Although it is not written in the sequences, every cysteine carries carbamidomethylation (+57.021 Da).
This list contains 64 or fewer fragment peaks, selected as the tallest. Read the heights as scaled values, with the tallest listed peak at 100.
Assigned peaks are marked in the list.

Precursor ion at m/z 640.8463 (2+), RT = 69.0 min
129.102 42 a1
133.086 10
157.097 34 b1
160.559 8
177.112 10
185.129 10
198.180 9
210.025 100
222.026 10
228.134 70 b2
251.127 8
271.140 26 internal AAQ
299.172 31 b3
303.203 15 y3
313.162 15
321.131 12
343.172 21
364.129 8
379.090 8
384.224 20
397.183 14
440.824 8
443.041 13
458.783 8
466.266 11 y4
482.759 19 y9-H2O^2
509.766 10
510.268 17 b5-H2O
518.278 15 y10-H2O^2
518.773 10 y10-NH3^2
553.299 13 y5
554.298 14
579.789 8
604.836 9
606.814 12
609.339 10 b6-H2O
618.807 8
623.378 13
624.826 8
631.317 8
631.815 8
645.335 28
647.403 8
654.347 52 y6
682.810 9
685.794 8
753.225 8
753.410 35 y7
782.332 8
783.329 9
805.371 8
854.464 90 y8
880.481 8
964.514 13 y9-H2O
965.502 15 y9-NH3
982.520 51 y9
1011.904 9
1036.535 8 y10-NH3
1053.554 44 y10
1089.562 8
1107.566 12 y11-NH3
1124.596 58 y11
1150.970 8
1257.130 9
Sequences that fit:
1. [+43.0058]-IAAQTVTSYGVK: more likely than not

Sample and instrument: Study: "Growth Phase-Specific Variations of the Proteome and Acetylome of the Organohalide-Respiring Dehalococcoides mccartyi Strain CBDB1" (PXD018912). Species of origin: Dehalococcoides mccartyi CBDB1. Sample conditions: strain: CBDB1; material: cells; medium: carbonate-buffered synthetic medium with acetate, hydrogen and 1,2,3-trichlorobenzene. Protein digestion was performed with trypsin.